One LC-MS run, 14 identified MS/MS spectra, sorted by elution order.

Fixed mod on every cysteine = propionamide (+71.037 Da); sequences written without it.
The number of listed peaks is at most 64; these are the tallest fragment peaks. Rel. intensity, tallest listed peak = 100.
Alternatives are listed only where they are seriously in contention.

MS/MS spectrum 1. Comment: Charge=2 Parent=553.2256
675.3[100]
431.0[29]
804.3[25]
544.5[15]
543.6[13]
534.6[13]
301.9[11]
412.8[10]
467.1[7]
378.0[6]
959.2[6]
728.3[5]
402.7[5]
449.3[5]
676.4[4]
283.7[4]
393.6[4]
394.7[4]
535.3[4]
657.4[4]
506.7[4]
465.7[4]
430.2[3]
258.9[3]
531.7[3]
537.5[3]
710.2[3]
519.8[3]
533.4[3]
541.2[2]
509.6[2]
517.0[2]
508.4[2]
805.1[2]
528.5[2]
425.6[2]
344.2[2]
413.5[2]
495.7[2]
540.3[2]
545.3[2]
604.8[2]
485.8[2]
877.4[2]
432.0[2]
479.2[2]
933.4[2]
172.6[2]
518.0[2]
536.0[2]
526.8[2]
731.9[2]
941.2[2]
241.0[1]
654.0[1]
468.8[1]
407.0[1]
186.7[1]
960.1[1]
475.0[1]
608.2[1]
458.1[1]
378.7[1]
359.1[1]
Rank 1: DGEEPEAGCK (99%)
Precursor mass error: -2.4 ppm; Protein match: Acetate--CoA ligase (acs, A0ABQ0E5F7); Precursor neutral mass: 1104.437 Da
Fragment matches: b3 301.9 | y3 378.0 | y7(2+) 402.7 | b4 431.0 | b4+i 432.0 | y4 449.3 | precursor-H2O(2+) 544.5 | y6 675.3 | y6+i 676.4 | b7-H2O 710.2 | b7 728.3 | y7 804.3 | b9 959.2 | b9+i 960.1

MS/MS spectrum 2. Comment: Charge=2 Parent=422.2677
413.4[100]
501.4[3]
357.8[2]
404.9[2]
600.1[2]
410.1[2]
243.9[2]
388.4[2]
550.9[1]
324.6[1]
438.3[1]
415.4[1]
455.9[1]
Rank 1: ENVIIKK (99%)
Precursor mass error: -2.0 ppm; Protein match: Peptidyl-prolyl cis-trans isomerase (Defa_17950, A0ABQ0E9F6); Precursor neutral mass: 842.521 Da
Fragment matches: y6(2+) 357.8 | precursor-H2O(2+) 413.4 | y4 501.4

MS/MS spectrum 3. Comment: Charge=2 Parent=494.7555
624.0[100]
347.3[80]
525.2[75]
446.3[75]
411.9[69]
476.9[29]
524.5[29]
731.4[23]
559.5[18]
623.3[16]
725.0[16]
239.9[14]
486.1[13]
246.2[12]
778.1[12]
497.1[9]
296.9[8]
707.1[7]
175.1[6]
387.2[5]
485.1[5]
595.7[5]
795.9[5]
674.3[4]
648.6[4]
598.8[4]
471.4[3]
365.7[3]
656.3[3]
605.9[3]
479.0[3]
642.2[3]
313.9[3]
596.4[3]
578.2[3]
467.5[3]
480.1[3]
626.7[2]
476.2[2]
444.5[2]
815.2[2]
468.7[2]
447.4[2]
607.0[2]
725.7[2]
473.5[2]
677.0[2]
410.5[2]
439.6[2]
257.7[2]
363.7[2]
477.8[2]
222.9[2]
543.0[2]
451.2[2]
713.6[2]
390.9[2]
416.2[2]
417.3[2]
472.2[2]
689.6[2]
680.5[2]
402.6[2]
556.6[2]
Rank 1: EQGDIVTAR (99%)
Precursor mass error: -2.1 ppm; Protein match: Bacterioferritin (Defa_09500, A0ABQ0E6V6); Precursor neutral mass: 987.496 Da
Fragment matches: y1 175.1 | b2-H2O 239.9 | y2 246.2 | y3 347.3 | y4 446.3 | y4+i 447.4 | precursor-H2O(2+) 486.1 | b5-H2O 525.2 | y5 559.5 | b6 642.2 | y6 674.3 | y7 731.4

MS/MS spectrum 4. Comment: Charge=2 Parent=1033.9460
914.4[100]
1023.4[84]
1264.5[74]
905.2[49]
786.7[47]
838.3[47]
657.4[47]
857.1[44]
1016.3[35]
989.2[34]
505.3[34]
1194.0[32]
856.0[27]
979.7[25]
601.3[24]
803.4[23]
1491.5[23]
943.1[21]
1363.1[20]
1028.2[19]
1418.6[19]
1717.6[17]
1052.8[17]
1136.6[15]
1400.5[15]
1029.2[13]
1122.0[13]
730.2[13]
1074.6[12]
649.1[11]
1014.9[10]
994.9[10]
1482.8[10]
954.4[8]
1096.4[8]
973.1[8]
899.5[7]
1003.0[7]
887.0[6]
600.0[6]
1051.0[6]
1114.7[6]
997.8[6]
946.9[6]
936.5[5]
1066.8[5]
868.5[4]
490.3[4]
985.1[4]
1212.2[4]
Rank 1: QESSGSQVAGLSGDDGSDGGEK (90%)
Precursor mass error: +4.9 ppm; Protein match: FlxA-like protein (Defa_19040, A0ABQ0E9X6); Precursor neutral mass: 2065.877 Da
Fragment matches: y5 505.3 | y7 649.1 | b8 803.4 | y20(2+) 905.2 | b10-NH3 914.4 | y10 936.5 | y11 1023.4 | b12-NH3 1114.7 | y12 1136.6 | y14 1264.5 | b15-H2O 1400.5 | b15 1418.6 | y16 1491.5 | b19-NH3 1717.6

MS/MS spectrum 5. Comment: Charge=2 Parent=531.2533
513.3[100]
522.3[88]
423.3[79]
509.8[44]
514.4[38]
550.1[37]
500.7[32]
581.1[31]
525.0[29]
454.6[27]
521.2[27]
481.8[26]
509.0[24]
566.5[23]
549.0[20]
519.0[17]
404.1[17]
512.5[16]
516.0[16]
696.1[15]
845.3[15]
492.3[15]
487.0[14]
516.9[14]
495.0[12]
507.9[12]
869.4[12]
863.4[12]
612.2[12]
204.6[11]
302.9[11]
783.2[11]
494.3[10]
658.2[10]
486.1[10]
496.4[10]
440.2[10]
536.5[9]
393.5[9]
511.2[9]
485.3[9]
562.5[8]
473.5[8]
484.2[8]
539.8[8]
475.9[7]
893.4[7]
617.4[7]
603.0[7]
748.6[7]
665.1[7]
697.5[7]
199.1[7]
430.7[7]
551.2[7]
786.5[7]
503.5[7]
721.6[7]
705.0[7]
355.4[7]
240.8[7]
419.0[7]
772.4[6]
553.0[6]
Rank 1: ESPWGTTQR (98%)
Precursor mass error: -1.6 ppm; Protein match: N-acetylneuraminate synthase family protein (Defa_14770, A0ABQ0E877); Precursor neutral mass: 1060.492 Da
Fragment matches: b2-H2O 199.1 | y2 302.9 | y3 404.1 | y7(2+) 423.3 | precursor-H2O(2+) 522.3 | b6 658.2 | y7 845.3

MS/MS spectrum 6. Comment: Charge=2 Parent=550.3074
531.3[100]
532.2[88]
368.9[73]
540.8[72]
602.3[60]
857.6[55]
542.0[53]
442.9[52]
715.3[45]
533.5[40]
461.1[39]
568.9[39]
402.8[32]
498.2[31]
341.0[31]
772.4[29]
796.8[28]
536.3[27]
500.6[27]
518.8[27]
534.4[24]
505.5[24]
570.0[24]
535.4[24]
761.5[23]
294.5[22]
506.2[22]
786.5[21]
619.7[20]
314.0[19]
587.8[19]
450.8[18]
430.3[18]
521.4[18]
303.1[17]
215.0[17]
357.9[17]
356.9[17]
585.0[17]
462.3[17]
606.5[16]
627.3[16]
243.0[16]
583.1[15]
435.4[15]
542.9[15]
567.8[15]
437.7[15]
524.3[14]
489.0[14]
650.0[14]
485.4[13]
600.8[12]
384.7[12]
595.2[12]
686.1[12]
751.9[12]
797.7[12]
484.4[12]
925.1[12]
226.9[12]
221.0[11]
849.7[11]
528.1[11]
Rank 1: LEAALAEVQR (99%)
Precursor mass error: -2.8 ppm; Protein match: Sensor histidine kinase (Defa_17210, A0ABQ0E989); Precursor neutral mass: 1098.600 Da
Fragment matches: a2 215.0 | b2 243.0 | y2 303.1 | b3 314.0 | b5 498.2 | y4 531.3 | y5 602.3 | y6 715.3 | y7 786.5 | y8 857.6

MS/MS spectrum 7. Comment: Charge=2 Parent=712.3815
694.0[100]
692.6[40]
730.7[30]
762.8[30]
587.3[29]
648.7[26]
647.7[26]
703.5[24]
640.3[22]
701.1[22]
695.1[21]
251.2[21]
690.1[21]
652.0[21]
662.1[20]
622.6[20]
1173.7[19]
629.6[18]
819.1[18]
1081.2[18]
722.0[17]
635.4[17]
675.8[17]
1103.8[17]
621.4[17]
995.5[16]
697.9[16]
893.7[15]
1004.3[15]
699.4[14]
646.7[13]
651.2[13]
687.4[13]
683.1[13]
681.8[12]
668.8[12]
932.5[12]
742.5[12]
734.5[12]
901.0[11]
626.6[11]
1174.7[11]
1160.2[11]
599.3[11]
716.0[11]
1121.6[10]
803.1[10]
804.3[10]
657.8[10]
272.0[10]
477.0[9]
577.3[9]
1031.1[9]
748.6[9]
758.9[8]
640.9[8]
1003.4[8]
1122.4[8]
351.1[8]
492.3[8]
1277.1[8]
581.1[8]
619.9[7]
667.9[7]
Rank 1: HIAVAEAYHEKR (90%)
Precursor mass error: +8.2 ppm; Protein match: Rubrerythrin family protein (Defa_19030, A0ABQ0E9H8); Precursor neutral mass: 1422.748 Da
Fragment matches: b2 251.2 | b5 492.3 | y10(2+) 587.3 | b6 621.4 | b7 692.6 | precursor-H2O(2+) 703.5 | y7 932.5 | y8 1003.4 | b10 1121.6 | y10 1173.7 | y10+i 1174.7

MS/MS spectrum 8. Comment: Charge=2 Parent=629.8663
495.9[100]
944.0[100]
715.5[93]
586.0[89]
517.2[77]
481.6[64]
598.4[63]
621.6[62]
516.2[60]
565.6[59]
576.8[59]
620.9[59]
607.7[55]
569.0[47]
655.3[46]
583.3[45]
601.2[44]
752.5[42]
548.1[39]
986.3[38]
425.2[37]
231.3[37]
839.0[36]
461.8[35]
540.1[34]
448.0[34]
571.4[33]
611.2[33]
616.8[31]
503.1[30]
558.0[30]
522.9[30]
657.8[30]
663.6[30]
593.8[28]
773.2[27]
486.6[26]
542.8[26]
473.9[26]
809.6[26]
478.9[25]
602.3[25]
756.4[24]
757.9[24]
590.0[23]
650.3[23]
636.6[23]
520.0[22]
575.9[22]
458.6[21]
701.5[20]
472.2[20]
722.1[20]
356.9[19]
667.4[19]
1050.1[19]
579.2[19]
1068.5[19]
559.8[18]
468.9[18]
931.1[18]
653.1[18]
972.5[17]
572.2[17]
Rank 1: GAVNFISRVPAK (90%)
Precursor mass error: -1.0 ppm; Protein match: Carbon monoxide dehydrogenase (cooS, A0ABQ0EAV4); Precursor neutral mass: 1257.718 Da
Fragment matches: b5-NH3 472.2 | y9(2+) 516.2 | precursor-H2O(2+) 620.9

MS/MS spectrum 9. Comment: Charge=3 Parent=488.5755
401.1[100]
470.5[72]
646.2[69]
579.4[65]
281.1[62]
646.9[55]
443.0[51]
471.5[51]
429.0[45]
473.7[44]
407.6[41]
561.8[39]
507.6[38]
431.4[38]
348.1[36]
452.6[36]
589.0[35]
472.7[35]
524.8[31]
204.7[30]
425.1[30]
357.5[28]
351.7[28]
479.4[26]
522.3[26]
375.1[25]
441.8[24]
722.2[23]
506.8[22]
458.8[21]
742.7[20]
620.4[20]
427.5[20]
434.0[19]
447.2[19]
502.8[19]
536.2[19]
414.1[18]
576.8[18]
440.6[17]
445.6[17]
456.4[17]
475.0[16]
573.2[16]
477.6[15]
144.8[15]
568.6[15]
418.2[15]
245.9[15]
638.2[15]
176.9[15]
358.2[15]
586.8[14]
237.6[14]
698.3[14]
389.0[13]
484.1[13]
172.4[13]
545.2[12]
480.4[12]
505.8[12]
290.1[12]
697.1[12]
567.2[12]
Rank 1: TAEKEYYGFTVR (90%)
Precursor mass error: -3.1 ppm; Protein match: Basic amino acid ABC transporter substrate-binding protein (Defa_19480, A0ABQ0E9M1); Precursor neutral mass: 1462.705 Da
Fragment matches: y3-NH3 358.2 | y3 375.1 | y10(3+) 431.4 | b7(2+) 443.0 | y4 522.3 | b9(2+) 545.2 | y5 579.4 | y10(2+) 646.2 | b6 722.2

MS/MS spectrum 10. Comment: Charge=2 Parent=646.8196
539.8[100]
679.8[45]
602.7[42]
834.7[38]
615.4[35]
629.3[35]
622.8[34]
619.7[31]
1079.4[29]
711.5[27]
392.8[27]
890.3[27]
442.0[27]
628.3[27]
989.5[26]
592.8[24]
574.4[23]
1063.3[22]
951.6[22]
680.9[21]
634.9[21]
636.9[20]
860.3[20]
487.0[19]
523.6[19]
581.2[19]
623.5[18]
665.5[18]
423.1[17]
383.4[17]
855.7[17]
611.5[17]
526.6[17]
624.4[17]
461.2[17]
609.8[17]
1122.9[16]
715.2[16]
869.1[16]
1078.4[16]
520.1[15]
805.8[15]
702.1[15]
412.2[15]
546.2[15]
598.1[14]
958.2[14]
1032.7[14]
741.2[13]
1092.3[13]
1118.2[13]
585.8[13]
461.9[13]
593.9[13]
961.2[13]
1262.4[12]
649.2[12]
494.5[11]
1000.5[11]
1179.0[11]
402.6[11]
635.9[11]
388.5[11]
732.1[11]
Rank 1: LSMANMAIEAGGK (90%)
Precursor mass error: -1.4 ppm; Protein match: 3-isopropylmalate dehydratase large subunit (leuC, A0ABQ0EAT3); Precursor neutral mass: 1291.625 Da
Fragment matches: y5 461.2 | y6 574.4 | y9 890.3

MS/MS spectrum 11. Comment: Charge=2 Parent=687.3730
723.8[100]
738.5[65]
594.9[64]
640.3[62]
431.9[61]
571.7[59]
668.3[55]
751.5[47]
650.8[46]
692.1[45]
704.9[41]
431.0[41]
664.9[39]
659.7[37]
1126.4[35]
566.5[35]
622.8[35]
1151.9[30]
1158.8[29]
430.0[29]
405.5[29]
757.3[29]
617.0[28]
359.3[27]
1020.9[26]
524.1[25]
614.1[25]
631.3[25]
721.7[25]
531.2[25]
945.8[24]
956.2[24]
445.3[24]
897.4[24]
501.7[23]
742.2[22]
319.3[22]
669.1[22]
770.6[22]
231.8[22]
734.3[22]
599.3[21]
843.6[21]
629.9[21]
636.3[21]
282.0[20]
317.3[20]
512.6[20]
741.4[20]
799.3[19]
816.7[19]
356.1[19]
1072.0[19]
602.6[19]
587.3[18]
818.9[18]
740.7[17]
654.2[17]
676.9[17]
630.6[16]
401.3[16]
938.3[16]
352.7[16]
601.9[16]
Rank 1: LGGNSLAETIVSGR (90%)
Precursor mass error: +0.3 ppm; Protein match: succinate dehydrogenase (Defa_08050, A0ABQ0E6N5); Precursor neutral mass: 1372.731 Da
Fragment matches: y3 319.3 | a5 or y4-NH3 401.3 | y5 531.2 | y12(2+) 602.6 | b8 742.2 | y9 945.8

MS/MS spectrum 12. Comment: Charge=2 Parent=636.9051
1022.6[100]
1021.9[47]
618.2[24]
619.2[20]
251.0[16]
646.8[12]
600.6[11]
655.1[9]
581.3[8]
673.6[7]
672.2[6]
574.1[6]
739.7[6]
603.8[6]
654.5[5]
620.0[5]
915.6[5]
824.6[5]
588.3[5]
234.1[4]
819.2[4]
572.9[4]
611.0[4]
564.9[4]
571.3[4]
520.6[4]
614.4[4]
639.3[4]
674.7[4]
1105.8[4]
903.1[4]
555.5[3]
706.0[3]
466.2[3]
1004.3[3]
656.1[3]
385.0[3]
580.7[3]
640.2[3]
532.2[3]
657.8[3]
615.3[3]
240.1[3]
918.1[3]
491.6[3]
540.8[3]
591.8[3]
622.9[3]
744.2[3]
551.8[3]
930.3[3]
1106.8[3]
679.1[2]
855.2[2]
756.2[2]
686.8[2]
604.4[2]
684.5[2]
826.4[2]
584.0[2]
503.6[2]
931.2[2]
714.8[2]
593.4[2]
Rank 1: LHPSVIALVPVK (90%)
Precursor mass error: -0.7 ppm; Protein match: Large ribosomal subunit protein bL9 (rplI, A0ABQ0E4Q3); Precursor neutral mass: 1271.796 Da
Fragment matches: b2 251.0 | y10 1022.6

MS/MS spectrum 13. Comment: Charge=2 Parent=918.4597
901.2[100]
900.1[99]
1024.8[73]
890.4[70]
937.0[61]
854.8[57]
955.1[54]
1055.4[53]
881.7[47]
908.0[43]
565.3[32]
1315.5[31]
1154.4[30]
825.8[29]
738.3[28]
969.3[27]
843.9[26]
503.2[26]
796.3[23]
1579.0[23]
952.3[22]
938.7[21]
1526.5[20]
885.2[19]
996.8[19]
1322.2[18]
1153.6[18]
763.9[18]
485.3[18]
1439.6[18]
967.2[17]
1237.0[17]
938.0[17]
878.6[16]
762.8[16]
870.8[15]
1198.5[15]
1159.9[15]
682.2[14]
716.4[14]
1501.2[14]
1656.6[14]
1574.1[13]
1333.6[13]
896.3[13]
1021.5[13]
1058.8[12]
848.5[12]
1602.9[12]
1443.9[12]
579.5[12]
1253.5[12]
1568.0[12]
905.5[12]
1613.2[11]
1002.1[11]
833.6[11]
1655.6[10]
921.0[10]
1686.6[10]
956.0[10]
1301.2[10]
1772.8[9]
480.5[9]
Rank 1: EQPDIVVFGGYQPTASK (90%)
Precursor mass error: -2.9 ppm; Protein match: Branched-chain amino acid ABC transporter substrate-binding protein (Defa_08580, A0ABQ0E7C3); Precursor neutral mass: 1834.905 Da
Fragment matches: y5 503.2 | b5-H2O 565.3 | b6 682.2 | y10 1055.4 | y11 1154.4 | y12 1253.5 | b12-H2O 1315.5 | b12 1333.6

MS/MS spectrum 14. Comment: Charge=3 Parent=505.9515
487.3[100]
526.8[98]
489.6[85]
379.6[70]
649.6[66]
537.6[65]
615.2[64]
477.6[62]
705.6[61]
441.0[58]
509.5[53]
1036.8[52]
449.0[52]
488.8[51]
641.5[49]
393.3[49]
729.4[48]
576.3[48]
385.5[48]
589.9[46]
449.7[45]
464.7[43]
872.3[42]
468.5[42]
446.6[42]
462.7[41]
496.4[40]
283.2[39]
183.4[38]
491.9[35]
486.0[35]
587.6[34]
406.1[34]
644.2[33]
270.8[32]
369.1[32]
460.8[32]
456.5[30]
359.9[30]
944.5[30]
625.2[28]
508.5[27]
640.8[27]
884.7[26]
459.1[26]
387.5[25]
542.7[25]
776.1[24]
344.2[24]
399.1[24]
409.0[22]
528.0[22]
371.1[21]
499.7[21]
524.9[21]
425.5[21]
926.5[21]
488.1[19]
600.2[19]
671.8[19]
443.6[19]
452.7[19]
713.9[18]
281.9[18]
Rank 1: AQAGEALVAATSVLSK (90%)
Precursor mass error: +1.5 ppm; Protein match: Small ribosomal subunit protein bS20 (rpsT, A0ABQ0E8P2); Precursor neutral mass: 1514.833 Da
Fragment matches: b8(2+) 371.1 | y4 446.6 | b7 641.5 | y7 705.6

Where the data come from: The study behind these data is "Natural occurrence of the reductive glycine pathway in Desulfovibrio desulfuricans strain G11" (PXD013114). The sample derives from Desulfovibrio falkowii. Experimental condition: strain: G11 (DSM 7057); material: cells; medium: heterotrophic (acetate/H2/CO2/sulphate); time: late exponential phase. Cleaved with trypsin. Instrument used: LTQ Orbitrap. Fragmentation used: CID. Fragment masses are of low resolution, good to about 0.5 m/z.